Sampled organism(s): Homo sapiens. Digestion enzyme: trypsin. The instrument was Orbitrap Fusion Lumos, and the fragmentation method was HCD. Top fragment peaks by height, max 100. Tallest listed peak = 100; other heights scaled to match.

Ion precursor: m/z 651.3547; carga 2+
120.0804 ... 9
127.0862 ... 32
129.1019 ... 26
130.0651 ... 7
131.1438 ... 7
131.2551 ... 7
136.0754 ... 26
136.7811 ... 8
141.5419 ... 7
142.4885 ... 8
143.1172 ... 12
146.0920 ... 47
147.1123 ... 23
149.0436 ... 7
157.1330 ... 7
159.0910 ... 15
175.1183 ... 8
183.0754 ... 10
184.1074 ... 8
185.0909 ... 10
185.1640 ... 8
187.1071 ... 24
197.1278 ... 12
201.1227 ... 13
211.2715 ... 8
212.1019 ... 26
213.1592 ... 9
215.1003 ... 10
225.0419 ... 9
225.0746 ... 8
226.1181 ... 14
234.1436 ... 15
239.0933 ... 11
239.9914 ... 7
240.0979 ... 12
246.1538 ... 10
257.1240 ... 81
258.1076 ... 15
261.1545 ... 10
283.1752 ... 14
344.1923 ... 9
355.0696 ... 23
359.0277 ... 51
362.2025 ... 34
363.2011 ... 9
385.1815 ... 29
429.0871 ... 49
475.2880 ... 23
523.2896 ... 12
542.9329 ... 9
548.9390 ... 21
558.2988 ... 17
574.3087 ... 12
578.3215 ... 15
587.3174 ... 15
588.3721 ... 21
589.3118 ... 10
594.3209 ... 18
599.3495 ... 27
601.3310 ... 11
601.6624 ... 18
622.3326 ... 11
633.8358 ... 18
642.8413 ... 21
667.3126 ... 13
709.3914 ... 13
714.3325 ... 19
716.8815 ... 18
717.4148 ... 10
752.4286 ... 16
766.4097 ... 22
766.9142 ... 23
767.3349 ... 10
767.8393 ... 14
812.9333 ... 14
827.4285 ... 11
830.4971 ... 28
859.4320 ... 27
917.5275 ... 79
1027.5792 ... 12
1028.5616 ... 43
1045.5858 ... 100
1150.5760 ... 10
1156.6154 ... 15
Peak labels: 147.11 [y1+] | 234.14 [y2+] | 362.20 [y3+] | 475.29 [y4+] | 588.37 [y5+] | 717.41 [y6+] | 830.50 [y7+] | 917.53 [y8+] | 1045.59 [y9+] | 523.29 [y9++] | 587.32 [y10++] | 257.12 [b2+] | 385.18 [b3+] | 714.33 [b6+] | 827.43 [b7+] | 129.10 [y1-H2O+] | 344.19 [y3-H2O+] | 1027.58 [y9-H2O+] | 1028.56 [y9-NH3+] | 1156.62 [y10-NH3+] | 578.32 [y10-H2O++] | 240.10 [b2-NH3+] | 642.84 [parent-NH3++]
Top hit: [+57.0215]-AQQSLELIQSK - medium, 80%
Measured neutral mass: 1300.695 Da